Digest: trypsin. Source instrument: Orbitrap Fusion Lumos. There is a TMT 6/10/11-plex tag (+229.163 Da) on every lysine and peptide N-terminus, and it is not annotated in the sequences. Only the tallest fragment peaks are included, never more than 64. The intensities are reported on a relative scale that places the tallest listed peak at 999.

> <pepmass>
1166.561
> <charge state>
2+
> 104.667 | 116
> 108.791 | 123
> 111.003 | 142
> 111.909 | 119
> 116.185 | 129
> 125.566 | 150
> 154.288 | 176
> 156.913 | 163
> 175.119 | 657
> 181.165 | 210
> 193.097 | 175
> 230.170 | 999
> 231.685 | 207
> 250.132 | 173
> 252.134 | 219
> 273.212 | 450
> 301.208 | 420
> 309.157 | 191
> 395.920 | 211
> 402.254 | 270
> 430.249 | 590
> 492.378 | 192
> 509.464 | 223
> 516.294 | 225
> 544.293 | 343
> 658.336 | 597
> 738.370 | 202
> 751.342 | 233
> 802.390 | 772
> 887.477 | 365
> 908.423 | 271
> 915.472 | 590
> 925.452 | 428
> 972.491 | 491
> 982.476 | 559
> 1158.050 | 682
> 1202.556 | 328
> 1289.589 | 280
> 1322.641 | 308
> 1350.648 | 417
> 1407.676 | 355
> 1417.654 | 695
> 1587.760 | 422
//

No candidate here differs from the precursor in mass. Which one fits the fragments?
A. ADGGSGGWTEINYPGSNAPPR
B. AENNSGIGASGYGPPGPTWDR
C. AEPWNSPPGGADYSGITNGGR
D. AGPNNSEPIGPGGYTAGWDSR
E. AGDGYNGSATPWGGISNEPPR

Answer: B, AENNSGIGASGYGPPGPTWDR.

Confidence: confident, 99%
Labelled peaks: 175.119 [y1] | 925.452 [y8] | 982.476 [y9] | 1202.556 [y11] | 1289.589 [y12] | 1417.654 [y14] | 1587.760 [y16] | 301.208 [b1] | 430.249 [b2] | 544.293 [b3] | 658.336 [b4] | 802.390 [b6] | 915.472 [b7] | 972.491 [b8] | 1350.648 [b12] | 1407.676 [b13] | 908.423 [y8-NH3] | 273.212 [a1] | 402.254 [a2] | 516.294 [a3] | 887.477 [a7] | 1158.050 [p-NH3^2] | 252.134 [internal GPP] | 309.157 [internal GPPG] | 230.170 [cleaved tag]